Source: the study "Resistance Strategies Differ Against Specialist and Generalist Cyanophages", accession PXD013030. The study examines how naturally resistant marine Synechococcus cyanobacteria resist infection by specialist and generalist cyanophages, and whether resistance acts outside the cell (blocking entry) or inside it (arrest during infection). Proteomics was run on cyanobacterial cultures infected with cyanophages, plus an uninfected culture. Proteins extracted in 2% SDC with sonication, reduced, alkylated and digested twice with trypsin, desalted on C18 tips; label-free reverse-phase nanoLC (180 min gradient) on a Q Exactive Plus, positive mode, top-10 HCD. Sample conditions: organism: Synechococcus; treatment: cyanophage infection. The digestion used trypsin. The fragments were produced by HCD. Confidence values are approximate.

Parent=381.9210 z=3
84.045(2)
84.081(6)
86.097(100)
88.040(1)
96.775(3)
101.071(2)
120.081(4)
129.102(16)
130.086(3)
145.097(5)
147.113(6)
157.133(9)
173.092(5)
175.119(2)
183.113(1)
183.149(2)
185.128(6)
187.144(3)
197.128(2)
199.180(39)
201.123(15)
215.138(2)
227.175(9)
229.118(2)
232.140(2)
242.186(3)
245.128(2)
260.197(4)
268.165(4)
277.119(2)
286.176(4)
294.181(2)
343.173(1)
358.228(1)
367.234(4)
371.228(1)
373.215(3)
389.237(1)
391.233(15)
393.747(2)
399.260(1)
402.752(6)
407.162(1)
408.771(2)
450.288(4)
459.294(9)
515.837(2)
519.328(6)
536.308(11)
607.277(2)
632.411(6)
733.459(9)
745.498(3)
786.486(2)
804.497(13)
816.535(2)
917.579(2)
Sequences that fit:
- LITAIIKPFK (high)
Mods: none
Elemental formula: C57H98N12O12
Bond coverage: 9 of 9
Peak labels:
84.045(2) (none)
84.081(6) (K-NH3 immonium)
86.097(100) (L/I immonium)
88.040(1) (none)
96.775(3) (none)
101.071(2) (none)
120.081(4) (F immonium)
129.102(16) (y_1-H2O)
130.086(3) (y_1-NH3)
145.097(5) (internal TA-CO)
147.113(6) (y_1)
157.133(9) (internal AI-CO)
173.092(5) (internal TA)
175.119(2) (none)
183.113(1) (none)
183.149(2) (none)
185.128(6) (internal AI)
187.144(3) (internal IT-CO)
197.128(2) (internal IT-H2O)
199.180(39) (a_2)
201.123(15) (none)
215.138(2) (internal IT)
227.175(9) (b_2)
229.118(2) (none)
232.140(2) (none)
242.186(3) (internal IK)
245.128(2) (internal PF)
260.197(4) (none)
268.165(4) (internal ITA-H2O)
277.119(2) (none)
286.176(4) (internal ITA)
294.181(2) (y_2)
343.173(1) (none)
358.228(1) (none)
367.234(4) (none)
371.228(1) (none)
373.215(3) (none)
389.237(1) (none)
391.233(15) (y_3)
393.747(2) (none)
399.260(1) (b_4)
402.752(6) (none)
407.162(1) (none)
408.771(2) (y_7^2)
450.288(4) (y_8-H2O^2)
459.294(9) (y_8^2)
515.837(2) (y_9^2)
519.328(6) (y_4)
536.308(11) (none)
607.277(2) (none)
632.411(6) (y_5)
733.459(9) (none)
745.498(3) (y_6)
786.486(2) (none)
804.497(13) (none)
816.535(2) (y_7)
917.579(2) (y_8)